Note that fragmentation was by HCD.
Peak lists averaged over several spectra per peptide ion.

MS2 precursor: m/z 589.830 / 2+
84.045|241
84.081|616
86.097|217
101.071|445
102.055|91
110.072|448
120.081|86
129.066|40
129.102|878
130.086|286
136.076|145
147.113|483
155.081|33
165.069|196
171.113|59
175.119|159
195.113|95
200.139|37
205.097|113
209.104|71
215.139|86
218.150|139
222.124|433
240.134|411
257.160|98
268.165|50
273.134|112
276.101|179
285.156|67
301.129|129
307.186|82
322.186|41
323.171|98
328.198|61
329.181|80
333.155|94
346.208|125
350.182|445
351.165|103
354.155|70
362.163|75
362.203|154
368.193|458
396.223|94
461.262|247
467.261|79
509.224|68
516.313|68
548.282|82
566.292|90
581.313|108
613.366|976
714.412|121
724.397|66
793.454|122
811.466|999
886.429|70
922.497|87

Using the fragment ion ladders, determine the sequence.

The 2+ precursor ion, m/z 589.830, has neutral mass 1177.645 Da.

Reading from the C-terminal end, the y series starts at water plus a proton (19.018):
y1 147.113: +128.095 = K
y2 218.150: +71.037 = A
y3 346.208: +128.058 = Q
y5 516.313: +170.105 = a gap that could be A + V, or G + L/I
y6 613.366: +97.053 = P
y7 714.412: +101.046 = T
y8 811.466: +97.054 = P
Remaining mass between the last y ion and MH+: 367.19 = a stretch that the mass alone does not identify

b series, read from the N-terminus, starting from a proton (1.007):
b? 240.134: +239.127 = a stretch that the mass alone does not identify
b? 368.193: +128.059 = Q
b? 566.292: +198.099 = a gap that could be P + T

Together the steps give <239.127>QPTP<170.105>QAK, with each open stretch written as its mass.

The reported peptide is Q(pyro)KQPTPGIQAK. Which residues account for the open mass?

- Q(pyro)K: calculated 239.127, observed 239.127
- GI: calculated 170.106, observed 170.105
Total: 1177.646 Da calculated, 1177.645 Da from the precursor.

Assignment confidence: secure, 99%
Explained peaks: 84.05 a1 | 84.08 K-NH3 immonium | 86.10 L/I immonium | 101.07 Q immonium | 129.10 y1-H2O | 130.09 y1-NH3 | 147.11 y1 | 155.08 internal PG | 171.11 internal GI | 200.14 y2-H2O | 218.15 y2 | 222.12 b2-H2O | 240.13 b2 | 257.16 internal KQ | 268.17 internal PGI | 307.19 y6++ | 323.17 b6-H2O++ | 328.20 y3-H2O | 329.18 y3-NH3 | 346.21 y3 | 350.18 b3-H2O | 351.17 b3-NH3 | 368.19 b3 | 396.22 internal PGIQ | 461.26 y9-H2O++ | 467.26 internal PGIQA | 516.31 y5 | 548.28 b5-H2O | 566.29 b5 | 581.31 precursor-NH3++ | 613.37 y6 | 714.41 y7 | 793.45 y8-H2O | 811.47 y8 | 922.50 y9-NH3